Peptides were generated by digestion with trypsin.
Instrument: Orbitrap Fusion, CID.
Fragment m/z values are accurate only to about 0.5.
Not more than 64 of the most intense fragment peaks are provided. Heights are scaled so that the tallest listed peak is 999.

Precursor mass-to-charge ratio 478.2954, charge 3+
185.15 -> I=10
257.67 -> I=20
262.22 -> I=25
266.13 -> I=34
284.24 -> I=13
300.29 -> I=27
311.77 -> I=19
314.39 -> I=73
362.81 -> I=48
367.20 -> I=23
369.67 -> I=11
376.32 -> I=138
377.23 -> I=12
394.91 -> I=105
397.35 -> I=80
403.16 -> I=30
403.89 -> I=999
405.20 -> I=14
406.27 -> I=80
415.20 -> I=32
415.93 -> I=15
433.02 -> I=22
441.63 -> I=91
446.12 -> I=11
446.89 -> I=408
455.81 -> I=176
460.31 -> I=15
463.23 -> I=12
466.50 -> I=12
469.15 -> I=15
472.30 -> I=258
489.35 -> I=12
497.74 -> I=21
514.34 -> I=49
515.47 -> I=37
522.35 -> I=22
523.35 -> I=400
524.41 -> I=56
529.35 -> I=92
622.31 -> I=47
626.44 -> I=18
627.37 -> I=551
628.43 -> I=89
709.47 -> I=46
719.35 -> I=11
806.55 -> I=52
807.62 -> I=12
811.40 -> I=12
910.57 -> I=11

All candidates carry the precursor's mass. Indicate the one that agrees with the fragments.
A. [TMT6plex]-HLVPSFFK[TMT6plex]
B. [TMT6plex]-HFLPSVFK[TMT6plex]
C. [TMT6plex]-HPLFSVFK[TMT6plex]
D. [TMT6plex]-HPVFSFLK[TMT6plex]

(B)

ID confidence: high
Matched peaks: 403.89 -> y5++; 627.37 -> b3; 446.89 -> b6-H2O++; 523.35 -> y2; 472.30 -> p-H2O+++; 455.81 -> b6++; 376.32 -> y1; 394.91 -> y5-H2O++; 529.35 -> b7++; 628.43 -> b3 13C; 406.27 -> b5++; 397.35 -> b5-H2O++; 314.39 -> b3++; 524.41 -> y2 13C; 806.55 -> y5; 514.34 -> b2; 362.81 -> b4++; 622.31 -> y3; 709.47 -> y4; 262.22 -> y2++; 367.20 -> b1; 257.67 -> b2++; 377.23 -> y1 13C; 807.62 -> y5 13C; 910.57 -> b6